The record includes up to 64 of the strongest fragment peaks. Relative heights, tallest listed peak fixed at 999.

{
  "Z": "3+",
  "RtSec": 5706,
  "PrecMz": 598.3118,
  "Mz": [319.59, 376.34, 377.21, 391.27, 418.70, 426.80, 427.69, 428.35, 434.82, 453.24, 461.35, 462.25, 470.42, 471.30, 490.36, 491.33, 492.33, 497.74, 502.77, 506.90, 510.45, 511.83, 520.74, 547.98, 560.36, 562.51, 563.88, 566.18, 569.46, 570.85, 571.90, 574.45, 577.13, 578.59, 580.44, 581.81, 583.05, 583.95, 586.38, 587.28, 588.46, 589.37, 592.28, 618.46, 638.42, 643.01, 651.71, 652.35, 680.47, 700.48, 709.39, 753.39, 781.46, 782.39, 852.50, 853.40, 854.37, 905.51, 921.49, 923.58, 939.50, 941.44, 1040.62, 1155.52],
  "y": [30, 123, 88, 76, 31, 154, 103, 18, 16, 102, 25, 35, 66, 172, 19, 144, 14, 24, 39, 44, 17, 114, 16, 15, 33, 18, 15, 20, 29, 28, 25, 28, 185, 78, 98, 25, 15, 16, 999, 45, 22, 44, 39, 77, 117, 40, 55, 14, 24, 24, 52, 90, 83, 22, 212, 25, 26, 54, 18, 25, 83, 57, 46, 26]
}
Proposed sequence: [+229.1629]-LFQYASTDM[+15.9949]DK[+229.1629]
Estimated confidence: high, 99%
Other possibilities: nothing close
Monoisotopic mass: 1791.9119 Da | Precursor error: +0.9 ppm | Matched intensity: 41% | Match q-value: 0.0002 | Measured neutral mass: 1791.914 Da | Residues whose order the peaks leave open: L1-F2
Annotation: 376.34 is y1; 491.33 is y2; 638.42 is y3; 753.39 is y4; 854.37 is y5; 941.44 is y6; 471.30 is y6^2; 506.90 is y7^2; 490.36 is b2; 618.46 is b3; 781.46 is b4; 852.50 is b5; 426.80 is b5^2; 939.50 is b6; 470.42 is b6^2; 1040.62 is b7; 1155.52 is b8; 709.39 is b10^2; 461.35 is b6-18^2; 511.83 is b7-18^2; 492.33 is y2 M+1; 782.39 is b4 M+1; 853.40 is b5 M+1

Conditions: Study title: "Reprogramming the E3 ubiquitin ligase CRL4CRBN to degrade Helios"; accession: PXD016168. The sample was sourced from Homo sapiens. Recorded for this sample: run type: fraction series; strain: Jurkat; material: cells; health: T-cell acute lymphoblastic leukemia cell line; time: 4 hours; tmt channels: vehicle (DMSO) x3, ALV1 1 µM, ALV2 1 µM; fraction: 9. The protein sample was treated with trypsin for digestion. Instrument: Orbitrap Fusion Lumos, CID. Fragments were measured at unit resolution, so match them within 0.5 m/z.